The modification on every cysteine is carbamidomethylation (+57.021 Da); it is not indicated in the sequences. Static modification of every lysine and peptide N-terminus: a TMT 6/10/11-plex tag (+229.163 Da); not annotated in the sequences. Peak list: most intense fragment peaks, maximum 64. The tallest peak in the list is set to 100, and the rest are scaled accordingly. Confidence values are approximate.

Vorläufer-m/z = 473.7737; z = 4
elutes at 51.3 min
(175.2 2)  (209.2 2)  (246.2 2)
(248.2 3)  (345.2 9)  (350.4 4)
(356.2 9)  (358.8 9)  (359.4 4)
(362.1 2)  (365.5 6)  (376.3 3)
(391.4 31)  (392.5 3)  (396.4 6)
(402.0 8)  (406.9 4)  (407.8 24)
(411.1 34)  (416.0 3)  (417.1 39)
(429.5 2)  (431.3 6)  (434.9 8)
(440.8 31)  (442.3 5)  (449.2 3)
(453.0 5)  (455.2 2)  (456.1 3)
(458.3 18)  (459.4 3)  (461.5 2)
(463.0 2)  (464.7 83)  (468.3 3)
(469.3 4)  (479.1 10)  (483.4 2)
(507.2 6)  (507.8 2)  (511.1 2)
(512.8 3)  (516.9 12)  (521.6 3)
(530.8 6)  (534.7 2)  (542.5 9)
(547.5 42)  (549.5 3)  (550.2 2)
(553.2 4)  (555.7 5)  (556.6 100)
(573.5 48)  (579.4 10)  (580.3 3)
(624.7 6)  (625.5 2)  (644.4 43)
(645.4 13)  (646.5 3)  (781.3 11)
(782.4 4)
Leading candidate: EKPNPSHADLVAR
Conf.: very strong
Elemental formula: C77[13C]8H140N22[15N]2O24
Bonds covered: 8 of 12
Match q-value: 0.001
Organism: Paratrimastix pyriformis
Precursor neutral mass: 1891.066 Da
Residues whose order the peaks leave open: E1-K2, P3-N4, P5-S6, V11-A12
Annotated peaks: 556.6 [b_6^2], 464.7 [b_4^2], 573.5 [b_12^3 or y_5], 644.4 [y_6], 547.5 [b_6-18^2], 417.1 [b_7^3], 391.4 [y_7^2], 440.8 [b_8^3], 458.3 [y_4], 645.4 [y_6+i], 516.9 [b_10^3], 781.3 [y_7], 479.1 [b_9^3], 345.2 [y_3], 358.8 [b_2^2], 782.4 [y_7+i], 459.4 [y_4+i], 175.2 [y_1]

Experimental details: Material from Paratrimastix pyriformis was analysed. Enzyme: trypsin. The measurements used Orbitrap Fusion as the mass spectrometer and CID for fragmentation. The fragment scans are low resolution (about ±0.5 m/z).